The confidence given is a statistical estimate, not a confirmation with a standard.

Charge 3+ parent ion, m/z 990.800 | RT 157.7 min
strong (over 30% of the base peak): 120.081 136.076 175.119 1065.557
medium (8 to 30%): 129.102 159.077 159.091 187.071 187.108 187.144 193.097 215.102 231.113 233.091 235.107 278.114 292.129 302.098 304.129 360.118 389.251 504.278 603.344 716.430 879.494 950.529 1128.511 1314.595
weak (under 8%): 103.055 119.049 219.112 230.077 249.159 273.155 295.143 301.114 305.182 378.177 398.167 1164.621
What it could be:
- LSGGVNYYQFFNDADDVDAYLVDTLR	90%
PTMs: none | Cleavages seen: 9 of 25 | Precursor neutral mass: 2969.378 Da
Marked peaks:
175.12	y1
389.25	y3
504.28	y4
603.34	y5
716.43	y6
879.49	y7
950.53	y8
1065.56	y9
1164.62	y10
159.08	internal-DA-CO
187.07	internal-DA
187.11	internal-DV-CO
215.10	internal-DV
230.08	internal-ND
235.11	internal-AY
278.11	internal-NY
292.13	internal-YQ
295.14	internal-FF
301.11	internal-NDA
302.10	internal-DAD
120.08	immonium F
136.08	immonium Y

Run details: Sample from Brugia malayi. The sample: material: microfilariae; time: microfilariae; treatment: PNGase F deglycosylation in 18O water; extract: total tryptic peptides (no enrichment). Digestion of the proteins employed trypsin. Acquisition: HCD on Q Exactive.